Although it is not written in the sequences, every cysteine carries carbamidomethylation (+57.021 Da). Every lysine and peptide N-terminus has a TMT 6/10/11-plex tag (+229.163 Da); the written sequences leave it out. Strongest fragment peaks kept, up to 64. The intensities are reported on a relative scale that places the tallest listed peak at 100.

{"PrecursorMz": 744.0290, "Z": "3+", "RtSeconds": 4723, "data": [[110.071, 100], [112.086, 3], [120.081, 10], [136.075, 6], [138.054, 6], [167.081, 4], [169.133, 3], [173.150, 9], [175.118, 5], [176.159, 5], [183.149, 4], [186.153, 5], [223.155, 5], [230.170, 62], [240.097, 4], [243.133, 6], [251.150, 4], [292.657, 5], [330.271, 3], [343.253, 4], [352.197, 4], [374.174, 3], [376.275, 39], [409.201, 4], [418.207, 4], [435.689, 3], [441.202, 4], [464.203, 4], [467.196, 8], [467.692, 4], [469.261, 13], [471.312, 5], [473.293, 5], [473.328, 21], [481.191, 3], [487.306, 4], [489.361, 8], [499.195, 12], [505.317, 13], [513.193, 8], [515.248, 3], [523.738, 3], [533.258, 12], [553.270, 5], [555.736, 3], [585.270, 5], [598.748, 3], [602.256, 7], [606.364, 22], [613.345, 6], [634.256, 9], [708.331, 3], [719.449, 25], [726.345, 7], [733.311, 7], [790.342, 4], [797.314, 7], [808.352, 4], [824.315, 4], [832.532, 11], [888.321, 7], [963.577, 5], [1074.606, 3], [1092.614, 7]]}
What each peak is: 110.071 H immonium; 223.155 HI-CO internal; 230.170 whole tag; 243.133 IE internal; 251.150 HI internal; 374.174 IEM internal; 376.275 y1+; 464.203 b6-H3PO4++; 487.306 y2-H2O+; 505.317 y2+; 513.193 b6++; 533.258 b3-H3PO4+; 585.270 b8-H3PO4++; 606.364 y3+; 634.256 b8++; 719.449 y4+; 790.342 b5-H3PO4+; 824.315 b5-CH4SO+; 832.532 y5+; 888.321 b5+; 963.577 y6+; 1074.606 y7-H2O+; 1092.614 y7+
Plausible peptides:
#1 M[+15.9949]SS[+79.9663]PCHIEMILTEK (75%)
#2 M[+15.9949]S[+79.9663]SPCHIEMILTEK (20%)
Localization is not certain.
Species: Homo sapiens; Measured neutral mass: 2229.065 Da

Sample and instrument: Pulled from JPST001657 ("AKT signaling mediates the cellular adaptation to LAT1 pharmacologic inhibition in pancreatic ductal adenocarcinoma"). organism=Homo sapiens. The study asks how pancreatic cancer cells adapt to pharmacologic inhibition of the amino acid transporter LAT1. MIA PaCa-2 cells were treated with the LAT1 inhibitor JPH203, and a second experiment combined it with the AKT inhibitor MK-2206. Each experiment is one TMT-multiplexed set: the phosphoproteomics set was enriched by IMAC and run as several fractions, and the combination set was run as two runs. Cleavage enzyme: trypsin. Instrument used: Q Exactive.